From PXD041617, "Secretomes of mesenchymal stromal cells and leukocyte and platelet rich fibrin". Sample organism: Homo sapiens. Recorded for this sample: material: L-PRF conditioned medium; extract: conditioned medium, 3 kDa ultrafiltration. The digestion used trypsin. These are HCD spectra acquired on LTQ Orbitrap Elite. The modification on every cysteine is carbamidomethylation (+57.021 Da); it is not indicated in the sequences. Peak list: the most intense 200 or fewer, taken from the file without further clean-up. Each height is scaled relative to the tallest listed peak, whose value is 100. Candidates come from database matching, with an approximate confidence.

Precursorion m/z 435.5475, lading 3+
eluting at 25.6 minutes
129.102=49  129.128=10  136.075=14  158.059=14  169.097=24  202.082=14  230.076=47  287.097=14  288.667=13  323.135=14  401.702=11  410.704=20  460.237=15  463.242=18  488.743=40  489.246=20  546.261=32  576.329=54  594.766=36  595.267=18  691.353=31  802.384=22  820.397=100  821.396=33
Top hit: VNDGVEDLRCK (0.99)
PTMs: only the fixed ones; Elemental formula: C52H89N17O20S; Theoretical neutral mass: 1303.6190 Da; Bond coverage: 7 of 10; Taxon: Homo sapiens; Observed mass: 1303.621 Da; Residues the ladder does not order: V1-N2, R9-K11
Peak assignments:
y1-H2O 129.102
internal-ND-CO 202.082
internal-ND 230.076
internal-NDG 287.097
y4 2+ 288.667
y6-H2O 2+ 401.702
y6 2+ 410.704
y7 2+ 460.237
y3 463.242
y8 2+ 488.743
y8 2+ 13C 489.246
y9 2+ 546.261
y4 576.329
y10-NH3 2+ 594.766
y10-NH3 2+ 13C 595.267
y5 691.353
y6-H2O 802.384
y6 820.397
y6 13C 821.396